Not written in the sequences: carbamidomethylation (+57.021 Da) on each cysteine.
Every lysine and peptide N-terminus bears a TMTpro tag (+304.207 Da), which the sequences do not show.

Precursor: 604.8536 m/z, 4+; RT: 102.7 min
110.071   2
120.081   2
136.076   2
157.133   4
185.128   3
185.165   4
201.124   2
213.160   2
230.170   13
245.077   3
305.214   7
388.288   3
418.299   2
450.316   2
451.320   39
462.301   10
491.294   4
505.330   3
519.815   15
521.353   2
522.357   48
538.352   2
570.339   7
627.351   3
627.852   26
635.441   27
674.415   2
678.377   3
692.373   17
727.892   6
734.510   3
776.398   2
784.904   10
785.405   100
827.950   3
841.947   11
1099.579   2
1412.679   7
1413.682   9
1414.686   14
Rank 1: WKDTDEADLVLAK (secure)
Modifications: only the fixed ones
Elemental formula: C91[13C]21H181N19[15N]6O32
Calculated monoisotopic mass: 2415.3831 Da
Explained intensity: 80%
Cleavages seen: 12 of 12
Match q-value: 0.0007
Species: Homo sapiens
Order taken from the database: none
Labelled peaks:
110.071   2 n/a
120.081   2 n/a
136.076   2 n/a
157.133   4 LA-CO internal
185.128   3 LA internal
185.165   4 LV-CO internal
201.124   2 n/a
213.160   2 LV internal
230.170   13 n/a
245.077   3 DE internal
305.214   7 cleaved tag
388.288   3 n/a
418.299   2 n/a
450.316   2 n/a
451.320   39 y1
462.301   10 b2++
491.294   4 b1
505.330   3 y2-NH3
519.815   15 b3++
521.353   2 n/a
522.357   48 y2
538.352   2 n/a
570.339   7 b4++
627.351   3 n/a
627.852   26 b5++
635.441   27 y3
674.415   2 n/a
678.377   3 n/a
692.373   17 b6++
727.892   6 b7++
734.510   3 y4
776.398   2 b8-H2O++
784.904   10 n/a
785.405   100 b8++
827.950   3 n/a
841.947   11 b9++
1099.579   2 n/a
1412.679   7 n/a
1413.682   9 n/a
1414.686   14 n/a

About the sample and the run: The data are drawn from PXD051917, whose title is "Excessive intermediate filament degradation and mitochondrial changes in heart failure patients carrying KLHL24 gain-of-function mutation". Source species: Homo sapiens. Enzyme used for proteolysis: trypsin. The measurements used Orbitrap Exploris 480 as the mass spectrometer and HCD for fragmentation.